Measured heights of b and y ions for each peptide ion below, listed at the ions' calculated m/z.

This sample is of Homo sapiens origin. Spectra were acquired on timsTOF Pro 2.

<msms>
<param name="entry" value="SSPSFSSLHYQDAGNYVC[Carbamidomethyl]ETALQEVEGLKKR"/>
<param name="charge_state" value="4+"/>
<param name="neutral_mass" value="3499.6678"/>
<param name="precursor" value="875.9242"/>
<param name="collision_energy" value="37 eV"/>
<peaks>
<p mz="272.124" abundance="4146" ion="b3+"/>
<p mz="415.266" abundance="3538" ion="y7++"/>
<p mz="506.225" abundance="2561" ion="b5+"/>
<p mz="600.359" abundance="1219" ion="y10++"/>
<p mz="601.414" abundance="1219" ion="y5+"/>
<p mz="635.878" abundance="2561" ion="y11++"/>
<p mz="686.401" abundance="5854" ion="y12++"/>
<p mz="704.312" abundance="8901" ion="b13++"/>
<p mz="730.457" abundance="8779" ion="y6+"/>
<p mz="789.845" abundance="5854" ion="b15++"/>
<p mz="793.373" abundance="1219" ion="b8+"/>
<p mz="830.938" abundance="10000" ion="y14++"/>
<p mz="871.376" abundance="3293" ion="b16++"/>
<p mz="880.472" abundance="3049" ion="y15++"/>
<p mz="958.568" abundance="3293" ion="y8+"/>
<p mz="962.004" abundance="8047" ion="y16++"/>
<p mz="1047.536" abundance="6343" ion="y18++"/>
<p mz="1083.055" abundance="5488" ion="y19++"/>
<p mz="1086.627" abundance="2805" ion="y9+"/>
<p mz="1140.568" abundance="2683" ion="y20++"/>
<p mz="1151.490" abundance="4634" ion="b21++"/>
<p mz="1199.711" abundance="5000" ion="y10+"/>
<p mz="1204.597" abundance="2805" ion="y21++"/>
<p mz="1270.748" abundance="4390" ion="y11+"/>
<p mz="1407.618" abundance="1219" ion="b13+"/>
</peaks>
</msms>

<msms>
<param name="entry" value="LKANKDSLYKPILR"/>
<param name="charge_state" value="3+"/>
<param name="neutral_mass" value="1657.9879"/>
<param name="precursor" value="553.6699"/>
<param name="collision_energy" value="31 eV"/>
<peaks>
<p mz="249.674" abundance="3896" ion="y4++"/>
<p mz="395.253" abundance="2019" ion="y6++"/>
<p mz="495.311" abundance="1267" ion="y8++"/>
<p mz="498.340" abundance="10000" ion="y4+"/>
<p mz="552.824" abundance="2253" ion="y9++"/>
<p mz="555.361" abundance="516" ion="b5+"/>
<p mz="616.872" abundance="469" ion="y10++"/>
<p mz="626.435" abundance="1267" ion="y5+"/>
<p mz="670.388" abundance="2207" ion="b6+"/>
<p mz="673.893" abundance="1691" ion="y11++"/>
<p mz="709.412" abundance="563" ion="y12++"/>
<p mz="773.459" abundance="1080" ion="y13++"/>
<p mz="789.498" abundance="2629" ion="y6+"/>
<p mz="870.504" abundance="986" ion="b8+"/>
<p mz="902.582" abundance="516" ion="y7+"/>
<p mz="989.614" abundance="1737" ion="y8+"/>
<p mz="1033.568" abundance="516" ion="b9+"/>
<p mz="1104.641" abundance="1221" ion="y9+"/>
<p mz="1161.663" abundance="469" ion="b10+"/>
<p mz="1232.736" abundance="1221" ion="y10+"/>
</peaks>
</msms>

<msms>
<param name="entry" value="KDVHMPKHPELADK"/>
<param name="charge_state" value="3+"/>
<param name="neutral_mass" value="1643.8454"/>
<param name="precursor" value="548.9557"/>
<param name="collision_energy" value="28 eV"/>
<peaks>
<p mz="333.177" abundance="3999" ion="y3+"/>
<p mz="336.682" abundance="9834" ion="y6++"/>
<p mz="343.198" abundance="1833" ion="b3+"/>
<p mz="446.261" abundance="1833" ion="y4+"/>
<p mz="480.257" abundance="7002" ion="b4+"/>
<p mz="575.304" abundance="4666" ion="y5+"/>
<p mz="583.305" abundance="4500" ion="y10++"/>
<p mz="611.297" abundance="4500" ion="b5+"/>
<p mz="651.835" abundance="10000" ion="y11++"/>
<p mz="692.364" abundance="6333" ion="b12++"/>
<p mz="809.415" abundance="1666" ion="y7+"/>
<p mz="836.445" abundance="3999" ion="b7+"/>
</peaks>
</msms>

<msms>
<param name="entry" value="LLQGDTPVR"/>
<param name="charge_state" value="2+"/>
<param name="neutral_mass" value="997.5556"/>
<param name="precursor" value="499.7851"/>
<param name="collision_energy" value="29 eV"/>
<peaks>
<p mz="355.234" abundance="2500" ion="b3+"/>
<p mz="371.240" abundance="5171" ion="y3+"/>
<p mz="472.288" abundance="4829" ion="y4+"/>
<p mz="527.282" abundance="2329" ion="b5+"/>
<p mz="587.315" abundance="5171" ion="y5+"/>
<p mz="644.336" abundance="9316" ion="y6+"/>
<p mz="772.395" abundance="10000" ion="y7+"/>
<p mz="885.479" abundance="1250" ion="y8+"/>
</peaks>
</msms>

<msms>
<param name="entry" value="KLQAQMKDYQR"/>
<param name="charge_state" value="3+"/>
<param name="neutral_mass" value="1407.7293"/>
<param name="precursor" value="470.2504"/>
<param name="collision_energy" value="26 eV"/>
<peaks>
<p mz="303.178" abundance="3210" ion="y2+"/>
<p mz="420.705" abundance="8521" ion="y6++"/>
<p mz="466.241" abundance="3210" ion="y3+"/>
<p mz="520.253" abundance="3210" ion="y8++"/>
<p mz="569.341" abundance="2839" ion="b5+"/>
<p mz="581.268" abundance="10000" ion="y4+"/>
<p mz="584.282" abundance="5063" ion="y9++"/>
<p mz="640.824" abundance="3704" ion="y10++"/>
<p mz="709.363" abundance="9385" ion="y5+"/>
<p mz="840.403" abundance="6294" ion="y6+"/>
<p mz="968.462" abundance="2593" ion="y7+"/>
<p mz="1039.499" abundance="5679" ion="y8+"/>
</peaks>
</msms>

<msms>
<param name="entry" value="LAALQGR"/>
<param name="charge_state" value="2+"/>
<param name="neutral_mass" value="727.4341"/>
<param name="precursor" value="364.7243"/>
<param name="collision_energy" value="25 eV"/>
<peaks>
<p mz="175.119" abundance="4211" ion="y1+"/>
<p mz="232.140" abundance="3772" ion="y2+"/>
<p mz="360.199" abundance="3071" ion="y3+"/>
<p mz="473.283" abundance="4473" ion="y4+"/>
<p mz="497.308" abundance="1842" ion="b5+"/>
<p mz="544.320" abundance="10000" ion="y5+"/>
<p mz="615.357" abundance="8511" ion="y6+"/>
</peaks>
</msms>

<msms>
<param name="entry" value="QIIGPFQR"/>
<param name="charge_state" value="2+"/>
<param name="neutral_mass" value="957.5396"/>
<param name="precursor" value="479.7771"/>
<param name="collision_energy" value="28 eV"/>
<peaks>
<p mz="242.150" abundance="697" ion="b2+"/>
<p mz="303.178" abundance="1219" ion="y2+"/>
<p mz="355.234" abundance="2091" ion="b3+"/>
<p mz="450.246" abundance="2021" ion="y3+"/>
<p mz="547.299" abundance="2788" ion="y4+"/>
<p mz="604.320" abundance="10000" ion="y5+"/>
<p mz="717.404" abundance="3276" ion="y6+"/>
<p mz="784.435" abundance="349" ion="b7+"/>
<p mz="830.488" abundance="523" ion="y7+"/>
</peaks>
</msms>

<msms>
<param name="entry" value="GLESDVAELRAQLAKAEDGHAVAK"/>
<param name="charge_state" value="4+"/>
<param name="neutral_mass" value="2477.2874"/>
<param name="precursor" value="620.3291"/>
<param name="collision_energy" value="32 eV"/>
<peaks>
<p mz="218.150" abundance="5942" ion="y2+"/>
<p mz="317.218" abundance="1884" ion="y3+"/>
<p mz="387.187" abundance="7393" ion="b4+"/>
<p mz="388.255" abundance="1884" ion="y4+"/>
<p mz="449.225" abundance="6377" ion="y9++"/>
<p mz="513.272" abundance="6958" ion="y10++"/>
<p mz="582.336" abundance="5073" ion="y6+"/>
<p mz="605.333" abundance="6958" ion="y12++"/>
<p mz="669.362" abundance="5942" ion="y13++"/>
<p mz="691.867" abundance="6812" ion="b13++"/>
<p mz="697.363" abundance="6665" ion="y7+"/>
<p mz="727.386" abundance="3044" ion="b14++"/>
<p mz="826.405" abundance="7681" ion="y8+"/>
<p mz="897.442" abundance="1740" ion="y9+"/>
<p mz="939.513" abundance="3188" ion="y18++"/>
<p mz="989.047" abundance="6812" ion="y19++"/>
<p mz="1025.537" abundance="5220" ion="y10+"/>
<p mz="1046.561" abundance="6523" ion="y20++"/>
<p mz="1096.575" abundance="1594" ion="y11+"/>
<p mz="1154.598" abundance="10000" ion="y22++"/>
</peaks>
</msms>

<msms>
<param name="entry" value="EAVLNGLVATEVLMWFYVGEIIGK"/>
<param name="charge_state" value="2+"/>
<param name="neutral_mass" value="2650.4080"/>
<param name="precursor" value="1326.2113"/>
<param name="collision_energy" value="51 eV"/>
<peaks>
<p mz="616.366" abundance="4807" ion="y6+"/>
<p mz="867.493" abundance="10000" ion="b9+"/>
<p mz="1211.646" abundance="2307" ion="y10+"/>
<p mz="1309.736" abundance="1923" ion="b13+"/>
<p mz="1342.686" abundance="9810" ion="y11+"/>
<p mz="1455.771" abundance="9038" ion="y12+"/>
</peaks>
</msms>

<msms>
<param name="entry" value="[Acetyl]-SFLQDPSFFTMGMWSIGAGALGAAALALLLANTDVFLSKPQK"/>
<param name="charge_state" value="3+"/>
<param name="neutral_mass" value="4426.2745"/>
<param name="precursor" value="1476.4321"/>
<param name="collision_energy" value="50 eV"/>
<peaks>
<p mz="277.118" abundance="5322" ion="b2+"/>
<p mz="372.224" abundance="2727" ion="y3+"/>
<p mz="390.202" abundance="8442" ion="b3+"/>
<p mz="500.319" abundance="2727" ion="y4+"/>
<p mz="518.261" abundance="7661" ion="b4+"/>
<p mz="587.351" abundance="5322" ion="y5+"/>
<p mz="633.288" abundance="5845" ion="b5+"/>
<p mz="730.341" abundance="6235" ion="b6+"/>
<p mz="936.054" abundance="8311" ion="y17++"/>
<p mz="964.441" abundance="10000" ion="b8+"/>
<p mz="1071.120" abundance="6104" ion="y21++"/>
<p mz="1111.510" abundance="4026" ion="b9+"/>
<p mz="1163.181" abundance="1428" ion="y23++"/>
<p mz="1191.691" abundance="3118" ion="y24++"/>
<p mz="1227.210" abundance="1428" ion="y25++"/>
<p mz="1255.721" abundance="6235" ion="y26++"/>
<p mz="1312.263" abundance="5063" ion="y27++"/>
<p mz="1343.598" abundance="1299" ion="b11+"/>
<p mz="1347.727" abundance="7271" ion="y12+"/>
<p mz="1355.779" abundance="3118" ion="y28++"/>
<p mz="1400.619" abundance="2986" ion="b12+"/>
<p mz="1448.818" abundance="6621" ion="y29++"/>
<p mz="1531.660" abundance="3376" ion="b13+"/>
<p mz="1542.849" abundance="8184" ion="y31++"/>
<p mz="1608.370" abundance="7661" ion="y32++"/>
<p mz="1658.893" abundance="6104" ion="y33++"/>
</peaks>
</msms>